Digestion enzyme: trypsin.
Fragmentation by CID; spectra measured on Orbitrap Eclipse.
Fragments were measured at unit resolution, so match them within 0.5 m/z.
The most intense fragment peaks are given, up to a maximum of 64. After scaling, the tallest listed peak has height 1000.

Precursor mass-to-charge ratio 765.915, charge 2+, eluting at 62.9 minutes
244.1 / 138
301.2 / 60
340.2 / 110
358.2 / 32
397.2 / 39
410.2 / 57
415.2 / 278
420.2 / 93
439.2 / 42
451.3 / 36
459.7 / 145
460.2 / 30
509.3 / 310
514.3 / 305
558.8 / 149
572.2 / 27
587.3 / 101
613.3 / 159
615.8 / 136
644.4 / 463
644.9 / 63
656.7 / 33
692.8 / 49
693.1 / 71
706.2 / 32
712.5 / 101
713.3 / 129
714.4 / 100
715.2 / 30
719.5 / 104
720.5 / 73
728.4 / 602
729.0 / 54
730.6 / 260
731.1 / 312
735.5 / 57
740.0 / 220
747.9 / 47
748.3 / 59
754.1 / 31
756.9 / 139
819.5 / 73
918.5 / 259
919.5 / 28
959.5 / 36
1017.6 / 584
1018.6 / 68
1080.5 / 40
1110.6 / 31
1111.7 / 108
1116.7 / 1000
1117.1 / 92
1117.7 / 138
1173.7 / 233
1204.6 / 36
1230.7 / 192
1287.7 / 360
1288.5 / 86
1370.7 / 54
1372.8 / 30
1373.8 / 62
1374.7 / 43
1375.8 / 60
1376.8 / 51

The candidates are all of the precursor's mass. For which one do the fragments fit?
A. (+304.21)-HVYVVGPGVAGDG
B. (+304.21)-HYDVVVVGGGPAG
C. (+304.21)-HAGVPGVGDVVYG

It's B: (+304.21)-HYDVVVVGGGPAG.

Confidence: 99%
Peak annotations: 244.1 = y3, 301.2 = y4, 340.2 = y5-H2O, 358.2 = y5, 397.2 = y6-H2O, 415.2 = y6, 509.3 = b6²⁺, 514.3 = y7, 558.8 = b7²⁺, 587.3 = b2-H2O, 613.3 = y8, 615.8 = b9²⁺, 644.4 = b10²⁺, 712.5 = y9, 728.4 = b12²⁺, 756.9 = precursor-H2O²⁺, 819.5 = b4, 918.5 = b5, 919.5 = b5 M+1, 1017.6 = b6, 1018.6 = b6 M+1, 1116.7 = b7, 1173.7 = b8, 1230.7 = b9, 1287.7 = b10